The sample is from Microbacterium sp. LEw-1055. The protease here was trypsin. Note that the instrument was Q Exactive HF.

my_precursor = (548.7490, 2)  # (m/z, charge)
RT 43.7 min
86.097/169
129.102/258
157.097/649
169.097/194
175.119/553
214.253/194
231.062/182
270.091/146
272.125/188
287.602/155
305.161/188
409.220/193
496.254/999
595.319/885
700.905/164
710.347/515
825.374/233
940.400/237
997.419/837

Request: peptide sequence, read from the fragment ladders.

From precursor m/z 548.7490 and charge 2+, the neutral mass comes to 1095.483 Da.

y series read C-terminus first; origin at water plus a proton (19.018):
y1 175.119: +156.101 = R
y3 409.220: +234.101 = a mass that would fit A + Y, or F + S, or H + P
y4 496.254: +87.034 = S
y5 595.319: +99.065 = V
y6 710.347: +115.028 = D
y7 825.374: +115.027 = D
y8 940.400: +115.026 = D
y9 997.419: +57.019 = G
The gap from the last y ion to the whole peptide (MH+) is 99.07, which corresponds to V

b-ion ladder, read starting at the N-terminus, from a single proton (1.007):
b(n) 157.097: +156.090 = a mass that would fit R, or G + V
b(n) 272.125: +115.028 = D

Sequence with mass gaps: VGDDDVS(234.101 Da)R.

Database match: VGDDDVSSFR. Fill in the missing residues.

234.101: SF, 234.100 by calculation
Its calculated mass is 1095.483 Da, and the precursor gives 1095.483.

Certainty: very high
Fragment annotation: 496.254: y4+, 595.319: y5+, 997.419: y9+, 157.097: b2+, 175.119: y1+, 710.347: y6+, 129.102: a2+, 940.400: y8+, 825.374: y7+, 409.220: y3+, 305.161: y2-NH3+, 272.125: b3+, 231.062: internal DD